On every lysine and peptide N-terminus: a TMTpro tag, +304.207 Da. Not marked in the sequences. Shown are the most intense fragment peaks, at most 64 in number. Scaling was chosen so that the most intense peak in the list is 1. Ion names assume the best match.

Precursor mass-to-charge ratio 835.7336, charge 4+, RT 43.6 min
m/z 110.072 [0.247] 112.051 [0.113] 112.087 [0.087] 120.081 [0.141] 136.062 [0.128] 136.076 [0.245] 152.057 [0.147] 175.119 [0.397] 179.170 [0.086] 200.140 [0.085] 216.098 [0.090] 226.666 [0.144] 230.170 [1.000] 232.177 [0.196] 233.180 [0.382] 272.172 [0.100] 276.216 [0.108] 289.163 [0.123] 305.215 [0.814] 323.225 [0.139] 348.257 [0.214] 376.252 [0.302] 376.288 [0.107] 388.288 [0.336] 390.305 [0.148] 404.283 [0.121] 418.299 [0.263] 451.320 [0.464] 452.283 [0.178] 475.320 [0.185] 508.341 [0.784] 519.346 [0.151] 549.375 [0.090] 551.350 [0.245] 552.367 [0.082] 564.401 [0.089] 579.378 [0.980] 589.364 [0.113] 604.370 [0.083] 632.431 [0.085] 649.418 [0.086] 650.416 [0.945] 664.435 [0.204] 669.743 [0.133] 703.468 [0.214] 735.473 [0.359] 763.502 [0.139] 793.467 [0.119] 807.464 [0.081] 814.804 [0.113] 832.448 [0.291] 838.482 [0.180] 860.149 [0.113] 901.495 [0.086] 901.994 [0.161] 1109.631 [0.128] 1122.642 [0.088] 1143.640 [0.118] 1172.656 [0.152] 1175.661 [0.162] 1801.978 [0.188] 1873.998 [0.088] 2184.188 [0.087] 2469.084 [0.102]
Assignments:
* 451.320 = y1
* 508.341 = y2
* 579.378 = y3
* 650.416 = y4
* 763.502 = y5
* 1122.642 = y9
* 376.252 = b1
* 475.320 = b2
* 589.364 = b3
* 832.448 = b5
* 604.370 = b8+++
* 1172.656 = b13-H2O++
* 348.257 = a1
* 120.081 = imm. F
* 305.215 = whole tag
Interpretation: AVNQDKKNM[Oxidation]LFSGTNIAAGK, near certain, 99%
Mods: oxidation on M9
Molecular formula: C122[13C]28H251N31[15N]8O42S
Explained intensity: 40%
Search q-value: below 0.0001

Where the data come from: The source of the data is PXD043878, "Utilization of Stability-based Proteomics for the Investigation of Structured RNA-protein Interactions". The analysed material came from Homo sapiens. The sample: strain: LNCaP; material: nuclear lysate. The protease here was trypsin. The instrument was Orbitrap Exploris 480, and the fragmentation method was HCD.